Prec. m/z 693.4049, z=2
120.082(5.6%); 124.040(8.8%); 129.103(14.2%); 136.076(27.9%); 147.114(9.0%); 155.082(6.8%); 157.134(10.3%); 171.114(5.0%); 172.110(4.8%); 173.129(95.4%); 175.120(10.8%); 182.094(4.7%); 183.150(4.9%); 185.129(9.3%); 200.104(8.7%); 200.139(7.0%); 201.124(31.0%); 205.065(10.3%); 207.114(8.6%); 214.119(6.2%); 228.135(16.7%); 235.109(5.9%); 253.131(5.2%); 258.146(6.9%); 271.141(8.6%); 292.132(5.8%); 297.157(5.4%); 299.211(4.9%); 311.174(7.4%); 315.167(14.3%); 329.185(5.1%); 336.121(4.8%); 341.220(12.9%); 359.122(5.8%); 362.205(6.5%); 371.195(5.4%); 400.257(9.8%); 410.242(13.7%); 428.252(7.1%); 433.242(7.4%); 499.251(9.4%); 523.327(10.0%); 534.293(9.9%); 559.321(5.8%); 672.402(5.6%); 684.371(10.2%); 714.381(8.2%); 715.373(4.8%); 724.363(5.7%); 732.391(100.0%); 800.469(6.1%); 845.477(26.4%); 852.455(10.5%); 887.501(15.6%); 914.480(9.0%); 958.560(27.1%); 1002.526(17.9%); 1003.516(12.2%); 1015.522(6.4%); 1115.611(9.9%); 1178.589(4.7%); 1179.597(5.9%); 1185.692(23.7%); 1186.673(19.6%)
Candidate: TVGGILLPTTAQSK 0.99
Modifications: none; Mass error: +1.9 ppm; Matched intensity: 61%; Bonds covered: 10 of 13; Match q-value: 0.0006; Measured neutral mass: 1384.795 Da
What each peak is:
120.082(5.6%) "unknown"; 124.040(8.8%) "unknown"; 129.103(14.2%) "y1-H2O"; 136.076(27.9%) "unknown"; 147.114(9.0%) "y1"; 155.082(6.8%) "unknown"; 157.134(10.3%) "unknown"; 171.114(5.0%) "GI internal"; 172.110(4.8%) "AQ-CO internal"; 173.129(95.4%) "a2"; 175.120(10.8%) "unknown"; 182.094(4.7%) "unknown"; 183.150(4.9%) "unknown"; 185.129(9.3%) "unknown"; 200.104(8.7%) "AQ internal"; 200.139(7.0%) "unknown"; 201.124(31.0%) "b2"; 205.065(10.3%) "unknown"; 207.114(8.6%) "unknown"; 214.119(6.2%) "VGG internal"; 228.135(16.7%) "GGI internal"; 235.109(5.9%) "unknown"; 253.131(5.2%) "unknown"; 258.146(6.9%) "b3"; 271.141(8.6%) "unknown"; 292.132(5.8%) "unknown"; 297.157(5.4%) "b4-H2O"; 299.211(4.9%) "unknown"; 311.174(7.4%) "unknown"; 315.167(14.3%) "b4"; 329.185(5.1%) "unknown"; 336.121(4.8%) "unknown"; 341.220(12.9%) "GGIL internal"; 359.122(5.8%) "unknown"; 362.205(6.5%) "y3"; 371.195(5.4%) "PTTA internal"; 400.257(9.8%) "a5"; 410.242(13.7%) "b5-H2O"; 428.252(7.1%) "b5"; 433.242(7.4%) "y4"; 499.251(9.4%) "PTTAQ internal"; 523.327(10.0%) "b6-H2O"; 534.293(9.9%) "y5"; 559.321(5.8%) "unknown"; 672.402(5.6%) "unknown"; 684.371(10.2%) "unknown"; 714.381(8.2%) "y7-H2O"; 715.373(4.8%) "unknown"; 724.363(5.7%) "unknown"; 732.391(100.0%) "y7"; 800.469(6.1%) "unknown"; 845.477(26.4%) "y8"; 852.455(10.5%) "unknown"; 887.501(15.6%) "unknown"; 914.480(9.0%) "unknown"; 958.560(27.1%) "y9"; 1002.526(17.9%) "unknown"; 1003.516(12.2%) "unknown"; 1015.522(6.4%) "unknown"; 1115.611(9.9%) "unknown"; 1178.589(4.7%) "unknown"; 1179.597(5.9%) "unknown"; 1185.692(23.7%) "y12"; 1186.673(19.6%) "unknown"

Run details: The protease here was trypsin. Fragmented using HCD.